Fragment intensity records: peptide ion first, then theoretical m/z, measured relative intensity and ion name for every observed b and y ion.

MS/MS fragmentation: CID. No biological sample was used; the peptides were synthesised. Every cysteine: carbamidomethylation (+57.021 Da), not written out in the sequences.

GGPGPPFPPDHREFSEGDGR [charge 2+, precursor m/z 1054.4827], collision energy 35
347.167 = 6 = y3
366.177 = 34 = b5
404.189 = 72 = y4
463.230 = 22 = b6
528.749 = 8 = b11 2+
533.231 = 36 = y5
595.271 = 31 = y10 2+
610.298 = 422 = b7
652.784 = 5 = y11 2+
671.320 = 7 = b13 2+
701.311 = 31 = y12 2+
707.351 = 31 = b8
749.837 = 67 = y13 2+
767.332 = 163 = y7
788.371 = 60 = b15 2+
804.404 = 26 = b9
823.371 = 16 = y14 2+
852.892 = 111 = b16 2+
881.403 = 77 = b17 2+
896.374 = 53 = y8
919.431 = 976 = b10
920.424 = 429 = y16 2+
967.427 = 84 = b19 2+
997.461 = 166 = y18 2+
1025.972 = 84 = y19 2+
1189.534 = 999 = y10
1212.591 = 35 = b12
1304.561 = 199 = y11
1341.633 = 115 = b13
1498.667 = 25 = y13
1704.776 = 105 = b16
1761.798 = 14 = b17
1876.825 = 545 = b18
1933.846 = 73 = b19

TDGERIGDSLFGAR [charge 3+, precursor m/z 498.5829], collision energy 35
152.092 = 1 = y3 2+
175.119 = 10 = y1
217.082 = 113 = b2
225.627 = 40 = y4 2+
246.156 = 11 = y2
274.103 = 5 = b3
280.127 = 3 = b5 2+
282.169 = 11 = y5 2+
303.178 = 201 = y3
325.685 = 7 = y6 2+
336.669 = 9 = b6 2+
365.180 = 8 = b7 2+
383.198 = 3 = y7 2+
403.146 = 14 = b4
422.693 = 34 = b8 2+
450.246 = 560 = y4
466.209 = 58 = b9 2+
468.251 = 8 = y9 2+
522.751 = 178 = b10 2+
546.301 = 39 = y10 2+
559.247 = 9 = b5
563.330 = 46 = y5
596.286 = 88 = b11 2+
610.823 = 42 = y11 2+
624.796 = 7 = b12 2+
639.333 = 999 = y12 2+
650.362 = 44 = y6
660.315 = 8 = b13 2+
672.331 = 13 = b6
696.847 = 115 = y13 2+
729.353 = 9 = b7
765.389 = 13 = y7
822.410 = 18 = y8
844.380 = 18 = b8
931.412 = 35 = b9
935.495 = 4 = y9
1044.496 = 23 = b10

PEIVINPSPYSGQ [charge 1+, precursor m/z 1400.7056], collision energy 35
439.255 = 27 = b4
454.193 = 13 = y4
551.246 = 400 = y5
552.339 = 53 = b5
638.278 = 106 = y6
666.382 = 89 = b6
735.331 = 999 = y7
763.435 = 25 = b7
849.374 = 658 = y8
850.467 = 233 = b8
947.520 = 8 = b9
962.458 = 162 = y9
1061.526 = 84 = y10
1110.583 = 100 = b10
1174.610 = 49 = y11
1197.615 = 142 = b11
1254.636 = 177 = b12
1303.653 = 4 = y12

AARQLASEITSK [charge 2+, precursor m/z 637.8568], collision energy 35
234.145 = 308 = y2
299.183 = 154 = b3
306.185 = 18 = b6 2+
335.193 = 360 = y3
349.701 = 34 = b7 2+
368.198 = 14 = y7 2+
414.222 = 96 = b8 2+
427.241 = 69 = b4
448.277 = 464 = y4
470.764 = 90 = b9 2+
521.288 = 324 = b10 2+
540.325 = 174 = b5
564.804 = 189 = b11 2+
577.319 = 122 = y5
602.338 = 189 = y11 2+
611.362 = 480 = b6
664.351 = 220 = y6
698.394 = 138 = b7
735.388 = 203 = y7
827.437 = 999 = b8
848.472 = 128 = y8
940.521 = 893 = b9
976.531 = 101 = y9
1041.569 = 675 = b10
1128.601 = 422 = b11
1132.632 = 9 = y10

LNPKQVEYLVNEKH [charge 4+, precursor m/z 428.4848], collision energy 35
138.410 = 2 = y3 3+
142.589 = 1 = y2 2+
156.077 = 5 = y1
176.424 = 1 = y4 3+
207.111 = 1 = y3 2+
227.145 = 1 = b4 2+
228.134 = 79 = b2
247.141 = 1 = y6 3+
264.132 = 1 = y4 2+
284.172 = 2 = y2
301.496 = 2 = y7 3+
313.666 = 4 = y5 2+
325.187 = 1 = b3
340.708 = 2 = b6 2+
344.510 = 1 = y8 3+
370.208 = 4 = y6 2+
377.533 = 4 = y9 3+
405.229 = 4 = b7 2+
413.214 = 5 = y3
420.219 = 4 = y10 3+
451.740 = 30 = y7 2+
453.282 = 3 = b4
462.917 = 3 = y11 3+
486.761 = 2 = b8 2+
495.268 = 999 = y12 3+
516.261 = 13 = y8 2+
519.287 = 1 = b13 3+
533.283 = 78 = y13 3+
543.303 = 2 = b9 2+
565.796 = 9 = y9 2+
581.341 = 1 = b5
592.837 = 1 = b10 2+
626.326 = 4 = y5
629.825 = 9 = y10 2+
649.859 = 1 = b11 2+
680.409 = 1 = b6
693.872 = 1 = y11 2+
714.380 = 1 = b12 2+
739.410 = 1 = y6
742.399 = 1 = y12 2+
799.420 = 1 = y13 2+
809.452 = 1 = b7
902.473 = 1 = y7
972.515 = 1 = b8
1031.516 = 1 = y8
1085.599 = 1 = b9
1130.584 = 1 = y9
1184.667 = 1 = b10

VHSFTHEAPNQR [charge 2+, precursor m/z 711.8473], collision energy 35
237.135 = 72 = b2
303.178 = 66 = y2
324.167 = 77 = b3
417.220 = 43 = y3
426.210 = 66 = y7 2+
455.214 = 50 = b8 2+
471.235 = 82 = b4
476.733 = 37 = y8 2+
503.741 = 31 = b9 2+
514.273 = 212 = y4
560.762 = 54 = b10 2+
572.283 = 92 = b5
585.310 = 684 = y5
624.791 = 165 = b11 2+
662.313 = 999 = y11 2+
838.384 = 259 = b7
851.412 = 206 = y7
909.421 = 302 = b8
952.460 = 348 = y8
1099.528 = 175 = y9
1120.517 = 76 = b10
1186.560 = 339 = y10

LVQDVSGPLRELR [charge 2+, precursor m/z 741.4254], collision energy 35
213.160 = 9 = b2
288.203 = 266 = y2
341.218 = 33 = b3
392.245 = 5 = y6 2+
417.246 = 45 = y3
420.756 = 9 = y7 2+
456.245 = 55 = b4
464.272 = 22 = y8 2+
513.806 = 999 = y9 2+
533.306 = 48 = b10 2+
555.314 = 20 = b5
571.320 = 46 = y10 2+
573.347 = 9 = y4
597.828 = 7 = b11 2+
635.349 = 58 = y11 2+
642.346 = 57 = b6
654.370 = 3 = b12 2+
684.883 = 61 = y12 2+
699.367 = 8 = b7
783.484 = 9 = y6
796.420 = 5 = b8
840.505 = 41 = y7
909.504 = 19 = b9
927.537 = 32 = y8
1026.605 = 18 = y9
1065.605 = 59 = b10
1141.632 = 12 = y10
1194.648 = 417 = b11
1269.691 = 1 = y11
1307.732 = 119 = b12

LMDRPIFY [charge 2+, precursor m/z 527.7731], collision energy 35
182.081 = 648 = y1
245.132 = 153 = b2
307.160 = 6 = b5 2+
329.150 = 632 = y2
348.197 = 22 = y5 2+
360.159 = 69 = b3
437.236 = 898 = b7 2+
442.234 = 48 = y3
471.231 = 54 = y7 2+
516.260 = 168 = b4
539.286 = 86 = y4
613.313 = 48 = b5
695.388 = 99 = y5
726.397 = 863 = b6
810.414 = 890 = y6
873.465 = 999 = b7
941.455 = 92 = y7